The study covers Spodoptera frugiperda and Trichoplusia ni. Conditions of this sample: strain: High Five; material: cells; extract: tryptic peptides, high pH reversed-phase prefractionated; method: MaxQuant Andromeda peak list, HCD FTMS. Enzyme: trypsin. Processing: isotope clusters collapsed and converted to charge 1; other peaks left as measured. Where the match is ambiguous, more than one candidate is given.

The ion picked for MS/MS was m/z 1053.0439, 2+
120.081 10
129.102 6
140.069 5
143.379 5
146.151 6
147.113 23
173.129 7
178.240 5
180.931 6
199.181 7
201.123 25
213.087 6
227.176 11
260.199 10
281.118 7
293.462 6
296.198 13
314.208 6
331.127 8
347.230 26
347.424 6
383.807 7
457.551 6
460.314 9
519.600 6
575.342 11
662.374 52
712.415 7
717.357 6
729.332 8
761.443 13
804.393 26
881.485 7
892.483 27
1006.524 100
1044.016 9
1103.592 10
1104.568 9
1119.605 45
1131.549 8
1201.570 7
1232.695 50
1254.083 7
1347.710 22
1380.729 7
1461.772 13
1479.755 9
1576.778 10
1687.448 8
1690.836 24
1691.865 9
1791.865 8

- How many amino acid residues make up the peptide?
  Peptide length = 19 residues.

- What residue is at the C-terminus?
  Lysine, K.

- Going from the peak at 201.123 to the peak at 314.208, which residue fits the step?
  The spacing comes out at 113.085. That corresponds to leucine or isoleucine (L/I), residue mass 113.084.

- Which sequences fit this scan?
  1. ISLTNDNDLINMVSDLSIK - very high, 99%

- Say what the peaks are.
  1006.524 -> y9, 662.374 -> y6, 1232.695 -> y11, 1119.605 -> y10, 892.483 -> y8, 347.230 -> y3, 201.123 -> b2, 1690.836 -> y15, 147.113 -> y1, 1347.710 -> y12, 761.443 -> y7, 1461.772 -> y13, 296.198 -> b3-H2O, 227.176 -> LI internal, 575.342 -> y5, 1576.778 -> y14, 260.199 -> y2, 460.314 -> y4, 1791.865 -> y16, 331.127 -> TND internal, 199.181 -> LI-CO internal, 173.129 -> a2, 314.208 -> b3, 129.102 -> y1-H2O

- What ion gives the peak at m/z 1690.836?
  m/z 1690.836 represents y15, namely the last 15 residues (NDNDLINMVSDLSIK), charge 1+.

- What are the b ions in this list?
  b2 and b3.

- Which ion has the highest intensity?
  The annotation at m/z 1006.524 is y9, which stands for the last 9 residues (NMVSDLSIK), charge 1+.

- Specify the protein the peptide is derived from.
  Uncharacterized protein LOC113496305 (LOC113496305, A0A7E5VSC8, Trichoplusia ni), residues 398 to 416.